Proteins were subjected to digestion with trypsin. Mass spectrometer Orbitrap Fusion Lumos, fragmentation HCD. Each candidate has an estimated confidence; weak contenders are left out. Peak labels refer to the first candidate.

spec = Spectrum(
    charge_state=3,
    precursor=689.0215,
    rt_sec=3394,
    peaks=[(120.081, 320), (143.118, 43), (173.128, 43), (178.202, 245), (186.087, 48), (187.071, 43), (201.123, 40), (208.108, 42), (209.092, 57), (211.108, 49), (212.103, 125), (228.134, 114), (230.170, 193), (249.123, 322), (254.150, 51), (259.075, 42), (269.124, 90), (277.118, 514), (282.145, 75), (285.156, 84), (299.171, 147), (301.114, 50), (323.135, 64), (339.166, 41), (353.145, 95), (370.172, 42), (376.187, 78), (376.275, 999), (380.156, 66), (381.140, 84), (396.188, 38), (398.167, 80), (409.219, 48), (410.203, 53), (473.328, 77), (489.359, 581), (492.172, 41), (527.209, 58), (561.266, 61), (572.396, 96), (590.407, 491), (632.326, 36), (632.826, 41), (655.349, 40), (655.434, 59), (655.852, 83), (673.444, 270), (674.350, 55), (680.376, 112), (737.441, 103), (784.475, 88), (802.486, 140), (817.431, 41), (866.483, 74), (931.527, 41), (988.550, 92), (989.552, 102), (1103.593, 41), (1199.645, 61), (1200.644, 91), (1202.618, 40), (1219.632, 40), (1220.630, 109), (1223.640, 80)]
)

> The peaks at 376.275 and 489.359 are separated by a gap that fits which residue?
The difference is 113.084, which corresponds to leucine or isoleucine (L/I), residue mass 113.084.

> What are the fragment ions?
376.275 = y_1, 489.359 = y_2, 277.118 = b_2, 590.407 = y_3, 249.123 = a_2, 120.081 = imm(F), 673.444 = y_4-CH4SO, 230.170 = whole tag, 299.171 = internal QGL, 802.486 = y_5-CH4SO, 212.103 = internal PN, 228.134 = internal VQ, 737.441 = y_4, 989.552 = y_7-CH4SO isotope, 572.396 = y_3-H2O, 988.550 = y_7-CH4SO, 269.124 = internal PNG, 285.156 = internal VQG, 398.167 = internal PNGE, 376.187 = b_3, 866.483 = y_5, 1199.645 = y_9-CH4SO, 561.266 = b_5, 527.209 = internal PNGEE, 674.350 = b_6, 301.114 = internal NGE, 186.087 = internal QG, 187.071 = internal GE, 931.527 = y_6-CH4SO, 632.826 = y_9(2+) isotope, 632.326 = y_9(2+)

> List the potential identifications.
FEVQGLQPNGEEM[+15.9949]TLK[+229.1629] - very strong, 99%

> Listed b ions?
b2, b3, b5 and b6.

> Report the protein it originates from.
Ubiquitin-like modifier-activating enzyme 1 (Uba1, Q02053), residues 958 to 973.

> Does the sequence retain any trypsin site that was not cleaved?
Zero.